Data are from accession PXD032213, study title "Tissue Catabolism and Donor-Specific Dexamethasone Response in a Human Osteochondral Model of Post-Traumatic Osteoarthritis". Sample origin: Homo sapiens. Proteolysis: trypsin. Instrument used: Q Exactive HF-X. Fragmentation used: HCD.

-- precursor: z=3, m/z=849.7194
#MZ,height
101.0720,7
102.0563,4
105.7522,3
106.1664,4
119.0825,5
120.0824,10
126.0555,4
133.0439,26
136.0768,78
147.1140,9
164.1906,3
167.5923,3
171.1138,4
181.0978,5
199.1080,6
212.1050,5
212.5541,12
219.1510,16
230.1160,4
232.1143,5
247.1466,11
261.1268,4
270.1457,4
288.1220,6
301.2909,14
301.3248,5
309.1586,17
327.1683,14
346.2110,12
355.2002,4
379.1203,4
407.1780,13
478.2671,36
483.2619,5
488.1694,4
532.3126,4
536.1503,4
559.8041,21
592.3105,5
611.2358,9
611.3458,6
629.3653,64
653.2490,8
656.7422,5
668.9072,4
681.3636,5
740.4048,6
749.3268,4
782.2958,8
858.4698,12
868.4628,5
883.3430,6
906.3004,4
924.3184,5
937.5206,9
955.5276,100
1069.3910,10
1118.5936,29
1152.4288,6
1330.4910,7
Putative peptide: VFC[Carbamidomethyl]N[Deamidated]METGETC[Carbamidomethyl]VYPTQPSVAQK, 95%
PTMs: carbamidomethylation on C3, deamidation on N4 and carbamidomethylation on C11
Elemental formula: C108H167N27O38S3
Precursor error: +9.3 ppm
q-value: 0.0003
Species: Homo sapiens
Neutral mass: 2546.136 Da
Order taken from the database: V1-F2, N4-M5, G8-C11, T15-Q16, S18-V19, A20-Q21
Fragment assignments: y(9) at 955.53, imm(Y) at 136.08, y(6) at 629.37, y(9)²⁺ at 478.27, y(10) at 1118.59, imm(C(cam)) at 133.04, y(10)²⁺ at 559.80, internal PTQ-H2O at 309.16, a(2) at 219.15, internal PTQ at 327.17, b(3) at 407.18, y(3) at 346.21, y(8) at 858.47, b(2) at 247.15, imm(F) at 120.08, y(1) at 147.11, y(9)-H2O at 937.52, b(5) at 653.25, b(6) at 782.30, imm(Q) at 101.07, b(11) at 1330.49, y(7)-NH3 at 740.40, internal ETG at 288.12, b(10)-H2O at 1152.43, b(7) at 883.34, internal PT at 199.11, internal PSVAQ at 483.26, internal TQ-H2O at 212.11, internal PT-H2O at 181.10, y(5) at 532.31, internal YP at 261.13, internal C[Carbamidomethyl]N[Deamidated]ME at 536.15, internal TQ at 230.12, imm(E) at 102.06, internal VA at 171.11, internal PSVA at 355.20